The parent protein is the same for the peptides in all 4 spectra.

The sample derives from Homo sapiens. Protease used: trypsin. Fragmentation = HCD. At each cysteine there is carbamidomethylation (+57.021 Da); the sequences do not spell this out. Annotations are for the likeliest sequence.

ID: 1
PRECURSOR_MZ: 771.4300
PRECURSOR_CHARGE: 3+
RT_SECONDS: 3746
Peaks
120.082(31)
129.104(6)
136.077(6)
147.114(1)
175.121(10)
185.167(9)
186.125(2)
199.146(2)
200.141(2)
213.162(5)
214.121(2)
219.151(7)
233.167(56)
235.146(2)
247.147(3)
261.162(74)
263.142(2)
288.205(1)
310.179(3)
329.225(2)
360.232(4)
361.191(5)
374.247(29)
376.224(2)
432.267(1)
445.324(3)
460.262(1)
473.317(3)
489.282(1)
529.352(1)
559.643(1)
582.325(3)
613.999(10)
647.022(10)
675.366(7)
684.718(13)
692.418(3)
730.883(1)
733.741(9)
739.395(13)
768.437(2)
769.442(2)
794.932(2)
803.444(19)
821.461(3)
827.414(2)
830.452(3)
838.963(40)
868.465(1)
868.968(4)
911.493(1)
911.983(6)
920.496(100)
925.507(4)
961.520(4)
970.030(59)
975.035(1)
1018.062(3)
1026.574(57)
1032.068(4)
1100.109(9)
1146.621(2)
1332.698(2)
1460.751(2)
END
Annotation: 120.082 (immonium F); 136.077 (immonium Y); 175.121 (y1); 185.167 (int(LV-CO)); 200.141 (int(AK)); 213.162 (int(LV)); 233.167 (a2); 235.146 (int(VY-CO)); 261.162 (b2); 263.142 (int(VY)); 288.205 (y2); 360.232 (int(FLV)); 374.247 (b3); 376.224 (int(LVY)); 445.324 (a4); 473.317 (b4); 489.282 (y7 2+); 529.352 (y4); 582.325 (y8 2+); 647.022 (y14 3+); 675.366 (y9 2+); 684.718 (y15 3+); 692.418 (y5); 730.883 (y10-NH3 2+); 733.741 (y16 3+); 739.395 (y10 2+); 794.932 (y11-NH3 2+); 803.444 (y11 2+); 821.461 (y6); 830.452 (y12-NH3 2+); 838.963 (y12 2+); 911.493 (y13-H2O 2+); 911.983 (y13-NH3 2+); 920.496 (y13 2+); 961.520 (y14-NH3 2+); 970.030 (y14 2+); 1018.062 (y15-NH3 2+); 1026.574 (y15 2+); 1100.109 (y16 2+); 1146.621 (y8-NH3); 1332.698 (y9-NH3); 1460.751 (y10-NH3)
Rank 1: LFLVYAKQWWREYLQIR
Confidence: fairly confident

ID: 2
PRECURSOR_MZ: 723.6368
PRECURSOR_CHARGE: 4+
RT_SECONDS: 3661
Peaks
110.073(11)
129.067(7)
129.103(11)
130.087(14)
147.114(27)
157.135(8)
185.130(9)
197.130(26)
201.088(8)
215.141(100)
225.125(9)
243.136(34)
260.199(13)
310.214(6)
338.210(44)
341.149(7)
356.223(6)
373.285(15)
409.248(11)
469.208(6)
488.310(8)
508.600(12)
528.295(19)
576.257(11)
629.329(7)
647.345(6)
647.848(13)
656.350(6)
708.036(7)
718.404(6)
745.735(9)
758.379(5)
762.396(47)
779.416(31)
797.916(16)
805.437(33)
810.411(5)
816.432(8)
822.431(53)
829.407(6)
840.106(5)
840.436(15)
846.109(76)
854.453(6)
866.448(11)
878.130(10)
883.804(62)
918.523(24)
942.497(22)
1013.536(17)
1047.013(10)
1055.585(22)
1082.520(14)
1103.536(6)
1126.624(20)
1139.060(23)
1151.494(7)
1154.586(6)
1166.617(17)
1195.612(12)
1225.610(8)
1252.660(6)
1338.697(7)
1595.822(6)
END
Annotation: 110.073 (immonium H); 129.103 (y1-H2O); 130.087 (y1-NH3); 147.114 (y1); 157.135 (int(LA-CO)); 185.130 (int(LA)); 201.088 (int(AE)); 215.141 (a2); 225.125 (b2-H2O); 243.136 (b2); 260.199 (y2); 338.210 (b3-H2O); 341.149 (int(PDQ)); 356.223 (b3); 373.285 (y3); 409.248 (b4-H2O); 469.208 (int(PDQQ)); 488.310 (y4); 508.600 (y13 3+); 528.295 (b9 2+); 647.345 (y11-H2O 2+); 647.848 (y11-NH3 2+); 656.350 (y11 2+); 708.036 (y18 3+); 718.404 (y6); 745.735 (y19 3+); 762.396 (y13 2+); 779.416 (y20 3+); 797.916 (y14 2+); 805.437 (y7); 822.431 (y21 3+); 846.109 (y22 3+); 854.453 (y15 2+); 883.804 (y23 3+); 918.523 (y8); 1055.585 (b9); 1166.617 (b10-H2O)
Rank 1: EILAETIREELAPDQQHLSTEDLIK
Confidence: confident

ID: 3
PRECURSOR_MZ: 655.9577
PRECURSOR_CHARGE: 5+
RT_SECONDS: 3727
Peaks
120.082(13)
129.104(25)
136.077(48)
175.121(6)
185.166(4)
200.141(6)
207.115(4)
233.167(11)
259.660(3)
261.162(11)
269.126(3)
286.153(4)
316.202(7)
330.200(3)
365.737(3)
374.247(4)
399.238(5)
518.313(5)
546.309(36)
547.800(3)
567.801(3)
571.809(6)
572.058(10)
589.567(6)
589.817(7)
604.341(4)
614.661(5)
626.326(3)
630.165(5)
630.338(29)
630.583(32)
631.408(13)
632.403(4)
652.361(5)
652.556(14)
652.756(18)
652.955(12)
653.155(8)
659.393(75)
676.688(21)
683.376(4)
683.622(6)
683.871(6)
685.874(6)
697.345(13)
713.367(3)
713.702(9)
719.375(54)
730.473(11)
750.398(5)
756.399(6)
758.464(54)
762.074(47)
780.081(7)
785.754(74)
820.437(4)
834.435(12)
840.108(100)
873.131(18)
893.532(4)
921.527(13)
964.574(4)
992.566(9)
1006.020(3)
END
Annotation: 120.082 (immonium F); 136.077 (immonium Y); 175.121 (y1); 200.141 (int(AK)); 233.167 (int(LF-CO)); 261.162 (int(LF)); 269.126 (b2-NH3); 286.153 (b2); 330.200 (b5 2+); 374.247 (int(LFL)); 399.238 (b3); 518.313 (a4); 546.309 (b4); 547.800 (y9 2+); 604.341 (y10 2+); 614.661 (y14 3+); 652.361 (p-H2O 5+); 652.556 (p-NH3 5+); 652.756 (p-NH3 5+ iso1); 652.955 (p-NH3 5+ iso2); 653.155 (p-NH3 5+ iso3); 659.393 (b5); 676.688 (y15 3+); 685.874 (y11 2+); 697.345 (y6); 719.375 (y16 3+); 730.473 (a6); 750.398 (y12 2+); 758.464 (b6); 762.074 (y17 3+); 785.754 (y18 3+); 840.108 (y19 3+); 873.131 (y20 3+); 893.532 (a7); 921.527 (b7); 964.574 (a8); 992.566 (b8); 1006.020 (y15-NH3 2+)
Rank 1: ERLFLVYAKQWWREYLQIRPSHNSR
Confidence: confident

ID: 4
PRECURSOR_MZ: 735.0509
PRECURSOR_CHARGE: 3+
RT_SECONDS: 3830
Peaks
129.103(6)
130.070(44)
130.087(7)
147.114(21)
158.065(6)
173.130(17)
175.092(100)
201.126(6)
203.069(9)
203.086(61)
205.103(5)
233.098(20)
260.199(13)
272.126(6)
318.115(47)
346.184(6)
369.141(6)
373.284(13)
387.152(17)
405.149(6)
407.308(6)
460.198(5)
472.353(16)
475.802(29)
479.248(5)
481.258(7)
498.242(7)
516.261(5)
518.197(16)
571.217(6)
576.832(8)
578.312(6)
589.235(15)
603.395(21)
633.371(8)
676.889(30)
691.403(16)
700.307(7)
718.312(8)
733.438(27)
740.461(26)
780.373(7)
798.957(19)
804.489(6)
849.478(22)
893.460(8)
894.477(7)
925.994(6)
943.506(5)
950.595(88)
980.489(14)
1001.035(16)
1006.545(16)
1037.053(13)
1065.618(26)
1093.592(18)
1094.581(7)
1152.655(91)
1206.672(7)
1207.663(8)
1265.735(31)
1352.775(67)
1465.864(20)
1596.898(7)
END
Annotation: 129.103 (y1-H2O); 130.087 (y1-NH3); 147.114 (y1); 173.130 (int(LS-CO)); 175.092 (a2); 201.126 (int(LS)); 203.069 (int(DS)); 203.086 (b2); 205.103 (int(TM-CO)); 233.098 (int(TM)); 260.199 (y2); 318.115 (b3); 346.184 (int(TML)); 373.284 (y3); 405.149 (b4); 472.353 (y4); 475.802 (y8 2+); 479.248 (int(PIHM)); 576.832 (y10 2+); 589.235 (b6-H2O); 603.395 (y5); 633.371 (y11 2+); 676.889 (y12 2+); 691.403 (int(PIHMVL)); 733.438 (y13 2+); 740.461 (y6); 798.957 (y14 2+); 849.478 (y15 2+); 950.595 (y8); 1001.035 (y18 2+); 1065.618 (y9); 1152.655 (y10); 1265.735 (y11); 1352.775 (y12); 1465.864 (y13); 1596.898 (y14)
Rank 1: MADSTTMLSISDPIHMVLIK
Confidence: confident

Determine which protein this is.
Centrosomal protein of 76 kDa (CEP76, Q8TAP6).

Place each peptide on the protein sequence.
EILAETIREELAPDQQHLSTEDLIK (30-54), MADSTTMLSISDPIHMVLIK (179-198), ERLFLVYAKQWWREYLQIRPSHNSR (280-304), LFLVYAKQWWREYLQIR (282-298).

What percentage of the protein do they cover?
70 of 659 residues, which is 11%.